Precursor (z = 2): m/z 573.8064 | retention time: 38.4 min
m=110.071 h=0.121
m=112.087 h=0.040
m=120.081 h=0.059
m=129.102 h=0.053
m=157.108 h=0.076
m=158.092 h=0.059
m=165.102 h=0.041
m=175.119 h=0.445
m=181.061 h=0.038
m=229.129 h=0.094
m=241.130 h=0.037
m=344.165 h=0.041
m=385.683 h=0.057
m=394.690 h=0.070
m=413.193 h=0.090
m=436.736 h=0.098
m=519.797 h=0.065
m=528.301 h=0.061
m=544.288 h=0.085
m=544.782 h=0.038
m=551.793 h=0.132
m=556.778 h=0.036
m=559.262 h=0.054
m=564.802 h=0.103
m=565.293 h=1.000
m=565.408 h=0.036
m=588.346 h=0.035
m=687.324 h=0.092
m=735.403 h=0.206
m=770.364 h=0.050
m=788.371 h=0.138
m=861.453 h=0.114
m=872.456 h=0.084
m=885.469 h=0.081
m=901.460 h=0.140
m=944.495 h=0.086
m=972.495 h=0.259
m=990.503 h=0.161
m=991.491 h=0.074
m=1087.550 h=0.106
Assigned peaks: 175.119 = y1 | 588.346 = y5 | 861.453 = y7 | 990.503 = y8 | 559.262 = b4 | 687.324 = b5 | 344.165 = b5^2 | 788.371 = b6 | 394.690 = b6^2 | 901.460 = b7 | 972.495 = b8 | 157.108 = y1-18 | 158.092 = y1-17 | 229.129 = y2-17 | 770.364 = b6-18 | 385.683 = b6-18^2 | 944.495 = a8 | 564.802 = precursor-18^2 | 565.293 = precursor-17^2 | 112.087 = R-17 immonium
Top hit: REC[Carbamidomethyl]IQTLAR (99%)
Chemical formula: C46H83N17O15S
Calculated mass: 1145.5975 Da
Mass error: +0.6 ppm
Explained intensity: 67%
Bond coverage: 7 of 8
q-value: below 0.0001
Order taken from the database: C3-I4

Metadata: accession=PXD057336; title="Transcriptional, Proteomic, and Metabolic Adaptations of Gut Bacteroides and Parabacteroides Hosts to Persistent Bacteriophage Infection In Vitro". Proteolytic enzyme: trypsin. Fragmentation was carried out by HCD, with Orbitrap Exploris 480 as the instrument.